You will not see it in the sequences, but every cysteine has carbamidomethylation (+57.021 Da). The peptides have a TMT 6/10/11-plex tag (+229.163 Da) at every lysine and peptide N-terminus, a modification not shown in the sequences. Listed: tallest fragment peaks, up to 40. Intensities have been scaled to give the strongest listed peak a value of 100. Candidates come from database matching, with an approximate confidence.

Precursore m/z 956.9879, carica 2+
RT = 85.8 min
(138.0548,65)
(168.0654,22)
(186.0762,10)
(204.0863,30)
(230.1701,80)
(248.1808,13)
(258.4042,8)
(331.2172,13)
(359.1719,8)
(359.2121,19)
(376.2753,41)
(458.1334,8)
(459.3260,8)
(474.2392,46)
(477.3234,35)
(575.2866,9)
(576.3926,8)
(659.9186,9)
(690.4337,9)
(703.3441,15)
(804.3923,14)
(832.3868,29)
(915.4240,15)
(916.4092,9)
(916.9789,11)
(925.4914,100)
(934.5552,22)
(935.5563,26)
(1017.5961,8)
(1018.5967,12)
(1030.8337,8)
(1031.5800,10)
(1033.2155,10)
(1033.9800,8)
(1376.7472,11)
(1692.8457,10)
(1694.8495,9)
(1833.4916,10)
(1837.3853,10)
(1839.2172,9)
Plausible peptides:
1) EDTQEM[Oxidation]PFNVTK (99%)
Modifications: oxidation on M6
Chemical formula: C77[13C]8H135N17[15N]2O28S
Bond coverage: 10 of 11
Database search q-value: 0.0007
Source protein: NK13 (Serpinb6b, O08804)
Protein's organism: Mus musculus
Residues the ladder does not order: P7-F8
Fragment annotation:
376.2753  y1
477.3234  y2
576.3926  y3
690.4337  y4
934.5552  y6
359.2121  b1
474.2392  b2
575.2866  b3
703.3441  b4
832.3868  b5
1017.5961  y7-CH4SO
915.4240  b6-CH4SO
331.2172  a1
804.3923  a5
359.1719  int. PFN
230.1701  cleaved tag
935.5563  y6 M+1

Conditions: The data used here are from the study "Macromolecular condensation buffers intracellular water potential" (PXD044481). Biological source: Mus musculus. Proteins were proteolysed with trypsin. Measured on Q Exactive (HCD).